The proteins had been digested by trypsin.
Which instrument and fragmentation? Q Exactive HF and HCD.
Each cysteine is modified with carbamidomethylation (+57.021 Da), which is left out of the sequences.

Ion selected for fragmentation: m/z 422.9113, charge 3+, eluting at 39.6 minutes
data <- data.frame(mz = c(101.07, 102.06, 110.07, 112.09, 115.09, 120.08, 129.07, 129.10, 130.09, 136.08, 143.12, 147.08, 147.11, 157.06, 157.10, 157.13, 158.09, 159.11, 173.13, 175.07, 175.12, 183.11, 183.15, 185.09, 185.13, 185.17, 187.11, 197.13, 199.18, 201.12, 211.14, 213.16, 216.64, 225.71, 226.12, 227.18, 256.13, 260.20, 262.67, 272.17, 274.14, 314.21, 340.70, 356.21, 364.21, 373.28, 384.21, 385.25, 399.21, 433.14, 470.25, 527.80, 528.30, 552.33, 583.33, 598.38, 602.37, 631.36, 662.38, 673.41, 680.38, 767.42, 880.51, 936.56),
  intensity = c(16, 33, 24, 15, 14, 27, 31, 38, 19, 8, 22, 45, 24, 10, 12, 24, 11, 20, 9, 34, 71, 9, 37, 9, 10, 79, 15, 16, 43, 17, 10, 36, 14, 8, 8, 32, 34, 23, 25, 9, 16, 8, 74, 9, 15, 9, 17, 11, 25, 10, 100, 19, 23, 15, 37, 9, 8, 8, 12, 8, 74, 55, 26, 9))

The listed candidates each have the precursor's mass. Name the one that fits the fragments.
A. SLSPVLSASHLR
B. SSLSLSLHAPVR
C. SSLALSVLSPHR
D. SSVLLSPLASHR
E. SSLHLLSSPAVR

D fits best. Matched b and y ions: 3 for A, 2 for B, 2 for C, 11 for D and 2 for E.

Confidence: 99%
Identified fragments: y1 = 175.12; y3 = 399.21; y4 = 470.25; y5 = 583.33; y6 = 680.38; y6²⁺ = 340.70; y7 = 767.42; y7²⁺ = 384.21; y8 = 880.51; b2 = 175.07; b3 = 274.14; y1-NH3 = 158.09; b2-H2O = 157.06; b3-H2O = 256.13; a2 = 147.08; int(SP-CO) = 157.10; int(LA-CO) = 157.13; int(SV-CO) = 159.11; int(LS-CO) = 173.13; int(LS-H2O) = 183.11; int(PL-CO) = 183.15; int(SP) = 185.09; int(LA) = 185.13; int(VL-CO) = 185.17; int(SV) = 187.11; int(LL-CO) = 199.18; int(LS) = 201.12; int(PL) = 211.14; int(VL) = 213.16; int(LL) = 227.18; int(LLS) = 314.21; imm. H = 110.07; imm. R-NH3 = 112.09